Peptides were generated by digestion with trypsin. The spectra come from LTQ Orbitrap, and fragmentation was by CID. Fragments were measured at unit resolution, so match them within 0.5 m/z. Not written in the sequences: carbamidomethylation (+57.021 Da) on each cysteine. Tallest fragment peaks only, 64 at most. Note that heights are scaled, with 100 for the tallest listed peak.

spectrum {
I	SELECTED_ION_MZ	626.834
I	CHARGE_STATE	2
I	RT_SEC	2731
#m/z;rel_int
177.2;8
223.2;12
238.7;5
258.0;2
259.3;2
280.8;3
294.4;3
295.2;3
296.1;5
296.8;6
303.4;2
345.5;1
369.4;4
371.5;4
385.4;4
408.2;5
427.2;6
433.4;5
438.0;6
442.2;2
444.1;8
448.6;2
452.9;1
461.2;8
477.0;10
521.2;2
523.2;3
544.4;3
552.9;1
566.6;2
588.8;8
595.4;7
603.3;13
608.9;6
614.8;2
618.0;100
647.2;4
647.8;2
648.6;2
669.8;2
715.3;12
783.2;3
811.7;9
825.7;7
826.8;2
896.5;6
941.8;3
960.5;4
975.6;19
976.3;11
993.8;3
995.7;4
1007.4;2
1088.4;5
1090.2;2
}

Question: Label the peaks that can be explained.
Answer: y(3) = 408.2, a(4) = 442.2, y(4) = 521.2, p-H2O++ = 618.0, b(6)-NH3 = 715.3, y(7) = 896.5, y(8) = 995.7, b(9)-H2O = 1088.4

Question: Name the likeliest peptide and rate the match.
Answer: QEVLDFINFK
Confidence in the match: confident
Alternative assignments: n/a

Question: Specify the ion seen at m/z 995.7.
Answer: At m/z 995.7: y(8), corresponding to the last 8 residues (VLDFINFK), charge 1+.

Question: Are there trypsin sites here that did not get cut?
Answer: Count: 0.